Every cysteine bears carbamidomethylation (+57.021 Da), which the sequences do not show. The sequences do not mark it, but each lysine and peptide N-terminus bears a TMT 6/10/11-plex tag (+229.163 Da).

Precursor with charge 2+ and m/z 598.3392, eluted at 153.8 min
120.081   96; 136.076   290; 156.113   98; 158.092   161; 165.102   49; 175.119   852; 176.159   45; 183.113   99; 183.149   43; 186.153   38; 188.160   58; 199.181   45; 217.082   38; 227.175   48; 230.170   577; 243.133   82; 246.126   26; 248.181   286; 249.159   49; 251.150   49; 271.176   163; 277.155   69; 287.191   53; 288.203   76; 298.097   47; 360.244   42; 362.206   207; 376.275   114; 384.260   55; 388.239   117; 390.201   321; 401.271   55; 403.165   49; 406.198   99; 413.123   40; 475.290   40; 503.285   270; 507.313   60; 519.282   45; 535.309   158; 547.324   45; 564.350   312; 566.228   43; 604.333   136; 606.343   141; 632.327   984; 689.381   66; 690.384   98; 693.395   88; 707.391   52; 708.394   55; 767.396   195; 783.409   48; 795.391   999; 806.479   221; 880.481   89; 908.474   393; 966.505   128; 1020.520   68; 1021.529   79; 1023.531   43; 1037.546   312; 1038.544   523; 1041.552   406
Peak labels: 175.119 y1 +R; 288.203 y2 +L; 564.350 y4 +YL; 693.395 y5 +E; 806.479 y6 +L; 390.201 b1 +C; 503.285 b2 +L; 632.327 b3 +E; 795.391 b4 +Y; 908.474 b5 +L; 158.092 y1-NH3; 271.176 y2-NH3; 384.260 y3-NH3; 547.324 y4-NH3; 362.206 a1; 475.290 a2; 604.333 a3; 767.396 a4; 880.481 a5; 199.181 internal LL-CO; 227.175 internal LL; 243.133 internal LE; 249.159 internal YL-CO; 277.155 internal YL; 406.198 internal LEY; 519.282 internal LEYL; 136.076 immonium Y; 230.170 whole tag
Top hit: CLEYLLR
How sure: almost certain, 99%
Modified residues: only the fixed ones
Molecular formula: C51[13C]4H91N12[15N]O14S
Precursor error: +0.4 ppm
Bonds covered: 6 of 6
Source protein: Serine/threonine-protein phosphatase 6 regulatory ankyrin repeat subunit A (ANKRD28, O15084)
Location: 487-493
Taxon: Homo sapiens
Observed mass: 1194.664 Da

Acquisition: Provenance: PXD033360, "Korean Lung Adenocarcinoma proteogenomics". The specimen is from Homo sapiens. Conditions of this sample: material: lung tissue; clinical group: never-smoker lung adenocarcinoma without EGFR or ALK alteration; extract: tryptic peptides, high-pH reversed-phase fraction, global proteome; fraction: 12. Proteins were proteolysed with trypsin. Spectra from Q Exactive, fragmentation method HCD.